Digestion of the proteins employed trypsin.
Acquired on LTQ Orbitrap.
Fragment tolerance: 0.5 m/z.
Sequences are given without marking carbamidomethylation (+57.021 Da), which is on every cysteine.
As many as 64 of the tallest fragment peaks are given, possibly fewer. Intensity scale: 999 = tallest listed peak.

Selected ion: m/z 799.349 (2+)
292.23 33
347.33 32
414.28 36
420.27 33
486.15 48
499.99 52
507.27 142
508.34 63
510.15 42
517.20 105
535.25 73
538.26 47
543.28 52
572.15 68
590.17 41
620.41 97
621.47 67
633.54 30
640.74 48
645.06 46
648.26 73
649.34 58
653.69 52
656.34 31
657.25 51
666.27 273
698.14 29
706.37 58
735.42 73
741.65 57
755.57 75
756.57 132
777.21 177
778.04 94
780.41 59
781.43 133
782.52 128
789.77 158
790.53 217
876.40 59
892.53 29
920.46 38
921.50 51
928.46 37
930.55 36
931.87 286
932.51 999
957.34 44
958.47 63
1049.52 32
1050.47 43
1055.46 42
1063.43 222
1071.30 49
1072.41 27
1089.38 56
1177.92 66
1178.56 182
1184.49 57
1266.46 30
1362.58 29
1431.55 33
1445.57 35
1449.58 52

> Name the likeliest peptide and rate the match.
AGYQDMPEYENFK[Label:13C(6)]
Posterior probability: 99%

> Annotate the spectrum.
mz,ion
292.23,b3
414.28,y3
420.27,b4
507.27,a5
517.20,b5-H2O
535.25,b5
543.28,y4
648.26,b6-H2O
666.27,b6
706.37,y5
790.53,precursor-H2O 2+
932.51,y7
1055.46,b9
1063.43,y8
1178.56,y9
1184.49,b10
1445.57,b12

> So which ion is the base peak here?
The annotation at m/z 932.51 is y7, which stands for the last 7 residues (PEYENFK), charge 1+.

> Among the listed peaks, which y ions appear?
y3, y4, y5, y7, y8 and y9.